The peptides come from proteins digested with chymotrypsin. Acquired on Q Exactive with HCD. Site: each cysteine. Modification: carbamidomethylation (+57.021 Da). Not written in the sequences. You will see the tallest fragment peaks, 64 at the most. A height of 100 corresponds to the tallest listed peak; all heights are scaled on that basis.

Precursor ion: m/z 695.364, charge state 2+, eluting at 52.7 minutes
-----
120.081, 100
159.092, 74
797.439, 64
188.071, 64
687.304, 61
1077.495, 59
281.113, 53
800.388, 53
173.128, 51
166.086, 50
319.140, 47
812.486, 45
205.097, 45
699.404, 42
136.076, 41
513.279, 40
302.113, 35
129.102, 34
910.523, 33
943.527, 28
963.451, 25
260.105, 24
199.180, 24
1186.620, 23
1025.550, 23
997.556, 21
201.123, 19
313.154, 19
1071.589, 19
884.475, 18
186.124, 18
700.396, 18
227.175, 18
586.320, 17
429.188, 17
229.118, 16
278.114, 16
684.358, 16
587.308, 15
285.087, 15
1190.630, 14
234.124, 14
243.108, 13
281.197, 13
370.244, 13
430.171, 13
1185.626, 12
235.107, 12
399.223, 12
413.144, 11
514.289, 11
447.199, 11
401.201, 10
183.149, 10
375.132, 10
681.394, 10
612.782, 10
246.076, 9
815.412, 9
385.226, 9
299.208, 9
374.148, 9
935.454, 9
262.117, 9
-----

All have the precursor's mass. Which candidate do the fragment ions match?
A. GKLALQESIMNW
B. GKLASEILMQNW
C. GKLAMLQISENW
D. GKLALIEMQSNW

Choose B, GKLASEILMQNW.

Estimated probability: 0.99
Peaks accounted for:
205.097 y1
319.140 y2
447.199 y3
186.124 b2
299.208 b3
370.244 b4
586.320 b6
699.404 b7
812.486 b8
943.527 b9
1071.589 b10
1185.626 b11
302.113 y2-NH3
429.188 y3-H2O
430.171 y3-NH3
281.197 b3-H2O
681.394 b7-H2O
374.148 int(MQN)
401.201 int(LASE)
159.092 imm. W